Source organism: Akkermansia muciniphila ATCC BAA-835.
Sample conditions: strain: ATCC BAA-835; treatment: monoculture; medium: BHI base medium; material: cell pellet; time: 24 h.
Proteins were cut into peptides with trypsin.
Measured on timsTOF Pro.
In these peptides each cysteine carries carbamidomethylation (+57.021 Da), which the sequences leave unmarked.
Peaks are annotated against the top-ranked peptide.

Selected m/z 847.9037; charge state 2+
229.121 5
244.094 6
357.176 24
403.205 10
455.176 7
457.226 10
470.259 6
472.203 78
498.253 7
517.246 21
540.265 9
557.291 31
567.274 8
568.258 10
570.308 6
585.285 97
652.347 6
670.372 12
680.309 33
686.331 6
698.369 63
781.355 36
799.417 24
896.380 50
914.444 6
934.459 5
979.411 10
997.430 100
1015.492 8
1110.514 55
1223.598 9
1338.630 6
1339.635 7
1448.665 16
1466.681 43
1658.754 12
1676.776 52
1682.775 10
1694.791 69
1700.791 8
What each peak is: 229.121 is b2; 244.094 is int QD; 357.176 is b3; 403.205 is y3; 455.176 is b4-NH3; 470.259 is int LQDL; 472.203 is b4; 517.246 is y4; 557.291 is a5; 567.274 is b5-H2O; 568.258 is b5-NH3; 585.285 is b5; 670.372 is a6; 680.309 is y5; 698.369 is b6; 781.355 is y6; 799.417 is b7; 896.380 is y7; 914.444 is b8; 979.411 is y8-H2O; 997.430 is y8; 1015.492 is b9; 1110.514 is y9; 1223.598 is y10; 1338.630 is y11; 1339.635 is y11 13C; 1448.665 is y12-H2O; 1466.681 is y12; 1694.791 is prec
Interpretation: DLQDLLTDTYNNNR [firm]
Molecular formula: C70H111N21O28 | Calculated mass: 1693.7907 Da | Species: Akkermansia muciniphila